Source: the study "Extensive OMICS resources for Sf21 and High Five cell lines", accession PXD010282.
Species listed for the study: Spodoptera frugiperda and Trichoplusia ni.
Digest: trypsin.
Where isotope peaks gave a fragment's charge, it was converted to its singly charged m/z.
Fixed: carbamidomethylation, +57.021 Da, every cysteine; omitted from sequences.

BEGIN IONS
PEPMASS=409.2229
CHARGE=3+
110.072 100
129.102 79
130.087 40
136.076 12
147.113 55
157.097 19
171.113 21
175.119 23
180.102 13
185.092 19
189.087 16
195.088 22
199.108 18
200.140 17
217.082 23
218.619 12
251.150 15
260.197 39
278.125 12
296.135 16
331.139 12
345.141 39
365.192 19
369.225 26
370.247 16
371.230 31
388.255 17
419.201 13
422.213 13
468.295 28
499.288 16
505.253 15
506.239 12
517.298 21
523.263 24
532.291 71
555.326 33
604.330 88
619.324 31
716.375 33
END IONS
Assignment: NIHGTVSEQLK
ID confidence: confident
Alternatives: none close
Mods: none
Chemical formula: C52H88N16O18
Theoretical neutral mass: 1224.6463 Da
Precursor mass error: +0.5 ppm
Intensity explained: 66%
Cleavages seen: 8 of 10
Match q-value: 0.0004
Neutral mass: 1224.647 Da
Fragment ions: 110.072 (imm. H) | 604.330 (y(5)) | 129.102 (y(1)-H2O) | 147.113 (y(1)) | 130.087 (y(1)-NH3) | 260.197 (y(2)) | 345.141 (int(SEQ)) | 371.230 (y(3)-NH3) | 523.263 (b(5)) | 217.082 (int(SE)) | 195.088 (int(HG)) | 517.298 (y(4)) | 365.192 (b(3)) | 200.140 (a(2)) | 388.255 (y(3)) | 499.288 (y(4)-H2O) | 189.087 (int(SE-CO)) | 296.135 (int(HGT)) | 370.247 (y(3)-H2O) | 505.253 (b(5)-H2O) | 251.150 (int(IH)) | 422.213 (b(4)) | 506.239 (b(5)-NH3) | 278.125 (int(HGT-H2O))